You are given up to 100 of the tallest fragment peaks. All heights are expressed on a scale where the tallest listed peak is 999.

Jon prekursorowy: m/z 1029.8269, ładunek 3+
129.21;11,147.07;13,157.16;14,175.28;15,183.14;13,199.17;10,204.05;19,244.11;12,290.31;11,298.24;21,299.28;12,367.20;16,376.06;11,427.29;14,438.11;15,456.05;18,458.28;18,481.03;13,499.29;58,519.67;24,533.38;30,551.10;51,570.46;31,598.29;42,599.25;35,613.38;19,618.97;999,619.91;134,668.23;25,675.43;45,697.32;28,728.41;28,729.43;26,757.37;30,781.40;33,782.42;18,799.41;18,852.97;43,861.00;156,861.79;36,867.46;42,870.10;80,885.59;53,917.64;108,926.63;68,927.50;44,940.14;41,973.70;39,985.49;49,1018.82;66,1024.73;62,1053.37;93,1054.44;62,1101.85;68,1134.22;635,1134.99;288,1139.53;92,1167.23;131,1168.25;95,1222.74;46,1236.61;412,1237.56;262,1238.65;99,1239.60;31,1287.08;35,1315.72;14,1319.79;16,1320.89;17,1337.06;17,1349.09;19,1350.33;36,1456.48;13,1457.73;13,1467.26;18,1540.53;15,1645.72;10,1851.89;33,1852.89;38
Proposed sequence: EAAGSGAGRQPAPAEEN[+0.9840]GSLPPGDAAASAPLGGR
Conf.: 70%
Other candidates: something unlisted 30%
Precursor neutral mass: 3086.459 Da
Fragment annotation: y5 at 499.29; y14^2+ at 618.97; y15^2+ at 675.43; y8 at 728.41; b9 at 757.37; y9-H2O at 781.40; y9-H2O M+1 at 782.42; y9 at 799.41; b19-H2O^2+ or y19-NH3^2+ at 861.00; b10-H2O at 867.46; b20-H2O^2+ at 917.64; b20^2+ at 926.63; y11 at 985.49; y23^2+ or b12 at 1053.37; y13 at 1139.53; y14 at 1236.61; y14 M+1 at 1237.56; b20 at 1851.89; b20 M+1 at 1852.89

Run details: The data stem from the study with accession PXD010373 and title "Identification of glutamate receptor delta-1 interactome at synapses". Sample organism: Mus musculus. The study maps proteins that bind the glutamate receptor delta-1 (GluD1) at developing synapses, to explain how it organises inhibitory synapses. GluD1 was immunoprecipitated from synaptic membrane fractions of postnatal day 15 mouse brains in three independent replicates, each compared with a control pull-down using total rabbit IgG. Recorded for this sample: strain: Swiss; material: brain synaptic membrane fraction; time: postnatal day 15; extract: immunoprecipitation, on-bead tryptic digest. Proteolysis was carried out with trypsin. MS instrument: Orbitrap Fusion Lumos | fragmentation: HCD. Expect fragment mass errors of up to 0.5 m/z.